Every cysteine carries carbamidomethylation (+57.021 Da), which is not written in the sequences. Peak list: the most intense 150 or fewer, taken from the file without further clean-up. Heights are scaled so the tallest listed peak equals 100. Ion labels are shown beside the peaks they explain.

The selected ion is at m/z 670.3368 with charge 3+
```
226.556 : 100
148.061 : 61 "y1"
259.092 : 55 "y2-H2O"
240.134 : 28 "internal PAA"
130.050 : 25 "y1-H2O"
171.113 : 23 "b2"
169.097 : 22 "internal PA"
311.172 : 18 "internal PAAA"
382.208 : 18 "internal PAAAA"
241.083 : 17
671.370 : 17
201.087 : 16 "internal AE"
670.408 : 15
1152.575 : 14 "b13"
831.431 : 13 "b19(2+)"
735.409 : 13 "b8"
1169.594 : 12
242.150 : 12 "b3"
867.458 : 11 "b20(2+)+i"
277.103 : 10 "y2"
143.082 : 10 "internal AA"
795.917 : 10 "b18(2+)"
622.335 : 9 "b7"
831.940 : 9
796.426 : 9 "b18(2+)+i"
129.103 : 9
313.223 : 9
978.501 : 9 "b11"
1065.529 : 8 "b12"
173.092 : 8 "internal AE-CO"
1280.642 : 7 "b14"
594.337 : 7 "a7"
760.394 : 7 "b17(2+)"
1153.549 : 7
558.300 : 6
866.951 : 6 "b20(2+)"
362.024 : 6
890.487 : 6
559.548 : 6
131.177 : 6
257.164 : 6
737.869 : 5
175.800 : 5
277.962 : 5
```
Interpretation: LGAVSGHLGGESSKPAAAAAEE
Posterior probability: 99%
PTMs: none; Calculated mass: 2007.9861 Da; Explained intensity: 64%; Bond coverage: 13 of 21; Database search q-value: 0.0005; Protein match: fumarate reductase (NADH) (FOMPIDRAFT_1025451, S8FCR1); Residues: 473-494; Termini: one end was not made by the enzyme

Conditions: Source species: Fomitopsis pinicola. The peptides come from proteins digested with trypsin. Instrument: Orbitrap Exploris 480.